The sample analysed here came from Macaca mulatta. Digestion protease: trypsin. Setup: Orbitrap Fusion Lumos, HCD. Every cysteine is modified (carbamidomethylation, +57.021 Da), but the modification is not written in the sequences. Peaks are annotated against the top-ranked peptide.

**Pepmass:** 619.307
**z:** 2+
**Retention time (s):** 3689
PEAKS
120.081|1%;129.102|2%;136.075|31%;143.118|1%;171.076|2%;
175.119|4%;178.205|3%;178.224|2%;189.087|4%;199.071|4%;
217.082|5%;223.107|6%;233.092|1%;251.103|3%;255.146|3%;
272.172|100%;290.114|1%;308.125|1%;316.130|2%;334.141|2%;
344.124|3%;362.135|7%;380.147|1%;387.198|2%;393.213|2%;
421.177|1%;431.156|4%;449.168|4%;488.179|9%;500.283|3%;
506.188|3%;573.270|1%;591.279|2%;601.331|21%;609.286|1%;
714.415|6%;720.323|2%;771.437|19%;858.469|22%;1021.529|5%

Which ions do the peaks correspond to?
272.17 is y2 | 136.08 is Imm-Y | 858.47 is y8 | 601.33 is y5 | 771.44 is y7 | 362.14 is b3-H2O | 714.42 is y6 | 223.11 is int SY-CO | 217.08 is b2 | 1021.53 is y9 | 199.07 is b2-H2O | 175.12 is y1 | 449.17 is b4-H2O | 189.09 is a2 | 506.19 is b5-H2O | 251.10 is int SY | 255.15 is y2-NH3 | 500.28 is y4 | 720.32 is b7-H2O | 387.20 is y3 | 308.13 is int YSG | 380.15 is b3 | 233.09 is int SY-H2O | 290.11 is int YSG-H2O

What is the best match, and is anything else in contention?
ESYSGITLDPR (99%)

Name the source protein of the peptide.
Complement C5 (C5, F7GHV1), residues 937 to 947 (not unique: other genes encoding it, 1).

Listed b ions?
b2 and b3.

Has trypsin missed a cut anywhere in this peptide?
None were missed.

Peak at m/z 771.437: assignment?
That's y7 at m/z 771.437, in other words the last 7 residues (GITLDPR), charge 1+.